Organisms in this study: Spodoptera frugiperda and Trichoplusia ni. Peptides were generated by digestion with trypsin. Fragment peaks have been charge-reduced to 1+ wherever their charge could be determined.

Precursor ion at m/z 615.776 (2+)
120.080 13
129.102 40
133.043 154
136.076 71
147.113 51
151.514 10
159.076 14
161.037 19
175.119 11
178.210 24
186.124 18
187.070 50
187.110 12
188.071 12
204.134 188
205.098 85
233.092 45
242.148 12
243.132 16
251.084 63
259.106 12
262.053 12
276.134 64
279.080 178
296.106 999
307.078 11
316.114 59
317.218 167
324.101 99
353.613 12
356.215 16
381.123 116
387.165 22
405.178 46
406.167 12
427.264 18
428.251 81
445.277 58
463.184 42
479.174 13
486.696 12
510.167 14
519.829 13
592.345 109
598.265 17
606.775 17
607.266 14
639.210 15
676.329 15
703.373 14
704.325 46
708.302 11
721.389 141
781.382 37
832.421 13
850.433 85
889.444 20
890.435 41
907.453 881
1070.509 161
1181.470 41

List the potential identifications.
C[+57.0215]YGEEFQLGK, confident

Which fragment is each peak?
147.113 y1; 204.134 y2; 317.218 y3; 445.277 y4; 592.345 y5; 721.389 y6; 850.433 y7; 907.453 y8; 1070.509 y9; 324.101 b2; 381.123 b3; 510.167 b4; 639.210 b5; 129.102 y1-H2O; 186.124 y2-H2O; 187.110 y2-NH3; 427.264 y4-H2O; 428.251 y4-NH3; 703.373 y6-H2O; 832.421 y7-H2O; 889.444 y8-H2O; 890.435 y8-NH3; 133.043 a1; 296.106 a2; 606.775 prec-H2O(2+); 607.266 prec-NH3(2+); 159.076 internal GE-CO; 187.070 internal GE; 242.148 internal QL; 276.134 internal FQ; 316.114 internal GEE; 387.165 internal EFQ-H2O; 405.178 internal EFQ; 463.184 internal GEEF; 479.174 internal YGEE; 120.080 F immonium; 136.076 Y immonium

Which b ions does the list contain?
b2, b3, b4 and b5.

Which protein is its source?
Protein archease-like (LOC118262741, A0A2H1WEF7, Spodoptera frugiperda), residues 116 to 125; number of other genes with the same peptide: 1.